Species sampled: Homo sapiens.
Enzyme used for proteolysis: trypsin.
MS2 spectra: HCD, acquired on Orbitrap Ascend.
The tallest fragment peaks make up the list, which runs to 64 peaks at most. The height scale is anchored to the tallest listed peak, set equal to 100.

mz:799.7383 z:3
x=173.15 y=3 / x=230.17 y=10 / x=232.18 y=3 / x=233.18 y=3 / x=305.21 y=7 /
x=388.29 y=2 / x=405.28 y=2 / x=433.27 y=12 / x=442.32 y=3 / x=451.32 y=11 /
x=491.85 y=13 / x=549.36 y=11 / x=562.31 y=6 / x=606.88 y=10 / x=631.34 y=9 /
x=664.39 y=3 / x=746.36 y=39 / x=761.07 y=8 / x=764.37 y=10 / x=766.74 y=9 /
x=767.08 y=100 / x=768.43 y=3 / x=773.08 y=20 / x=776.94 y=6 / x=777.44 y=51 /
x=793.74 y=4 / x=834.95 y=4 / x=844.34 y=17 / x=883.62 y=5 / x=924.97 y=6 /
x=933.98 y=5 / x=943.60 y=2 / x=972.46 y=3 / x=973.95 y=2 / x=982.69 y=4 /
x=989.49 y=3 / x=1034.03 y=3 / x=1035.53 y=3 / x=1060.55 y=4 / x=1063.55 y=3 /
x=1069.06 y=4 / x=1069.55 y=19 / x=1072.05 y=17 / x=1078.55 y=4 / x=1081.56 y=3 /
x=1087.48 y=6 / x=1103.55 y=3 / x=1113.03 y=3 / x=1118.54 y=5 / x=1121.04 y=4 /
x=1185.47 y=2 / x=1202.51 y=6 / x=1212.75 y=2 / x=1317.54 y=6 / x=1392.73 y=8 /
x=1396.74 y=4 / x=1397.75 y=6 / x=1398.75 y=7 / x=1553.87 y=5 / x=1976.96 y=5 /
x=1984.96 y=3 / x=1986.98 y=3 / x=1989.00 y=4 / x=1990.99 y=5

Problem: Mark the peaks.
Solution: 451.32 (y1), 883.62 (y2), 442.32 (y2²⁺), 982.69 (y3), 491.85 (y3²⁺), 549.36 (y4²⁺), 1212.75 (y5), 606.88 (y5²⁺), 664.39 (y6²⁺), 1553.87 (y8), 777.44 (y8²⁺), 834.95 (y9²⁺), 433.27 (b1), 562.31 (b2), 844.34 (b4), 1185.47 (b7), 973.95 (b11²⁺), 768.43 (y8-H2O²⁺), 933.98 (y11-H3PO4²⁺), 631.34 (b3-H3PO4), 746.36 (b4-H3PO4), 972.46 (b6-H3PO4), 1087.48 (b7-H3PO4), 1202.51 (b8-H3PO4), 1317.54 (b9-H3PO4), 924.97 (b11-H3PO4²⁺), 405.28 (a1), 767.08 (parent-H3PO4³⁺), 793.74 (parent-H2O³⁺), 305.21 (tag ion)

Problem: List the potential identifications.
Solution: (+304.21)-QES(+79.97)DPEDDDVK(+304.21)K(+304.21)
Match probability: 99%
Next best: none

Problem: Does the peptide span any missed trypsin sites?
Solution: Missed cleavage count: 1; located after K11.

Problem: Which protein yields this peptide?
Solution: Pinin (PNN, Q9H307), residues 98 to 109.